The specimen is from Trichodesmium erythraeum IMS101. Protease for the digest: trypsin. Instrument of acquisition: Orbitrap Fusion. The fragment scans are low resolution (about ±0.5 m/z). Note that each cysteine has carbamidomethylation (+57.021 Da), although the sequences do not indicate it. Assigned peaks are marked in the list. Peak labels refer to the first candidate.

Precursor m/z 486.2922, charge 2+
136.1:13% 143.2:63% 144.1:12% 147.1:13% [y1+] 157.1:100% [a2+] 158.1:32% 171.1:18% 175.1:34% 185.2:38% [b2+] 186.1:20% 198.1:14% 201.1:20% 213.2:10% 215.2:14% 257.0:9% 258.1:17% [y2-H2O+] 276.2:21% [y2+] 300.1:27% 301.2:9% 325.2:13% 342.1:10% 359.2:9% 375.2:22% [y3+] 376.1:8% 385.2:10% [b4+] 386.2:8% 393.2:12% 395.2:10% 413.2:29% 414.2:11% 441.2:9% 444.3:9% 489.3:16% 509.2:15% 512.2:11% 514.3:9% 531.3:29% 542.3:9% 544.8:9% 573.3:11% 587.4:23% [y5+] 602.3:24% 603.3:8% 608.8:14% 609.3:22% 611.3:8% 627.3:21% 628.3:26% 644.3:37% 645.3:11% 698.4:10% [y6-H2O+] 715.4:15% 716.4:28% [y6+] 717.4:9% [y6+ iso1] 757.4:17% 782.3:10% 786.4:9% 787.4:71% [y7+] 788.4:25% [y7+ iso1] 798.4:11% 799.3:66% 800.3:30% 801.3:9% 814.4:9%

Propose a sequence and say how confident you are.
  ALAEVLVEK | very strong, 99%

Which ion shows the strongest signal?
At m/z 157.1 the ion is a2+, which denotes the first 2 residues (AL), charge 1+, minus CO.

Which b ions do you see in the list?
b2 and b4.

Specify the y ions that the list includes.
y1, y2, y3, y5, y6 and y7.

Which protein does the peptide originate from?
Aminotransferase (Tery_0293, Q119Q1), residues 187 to 195.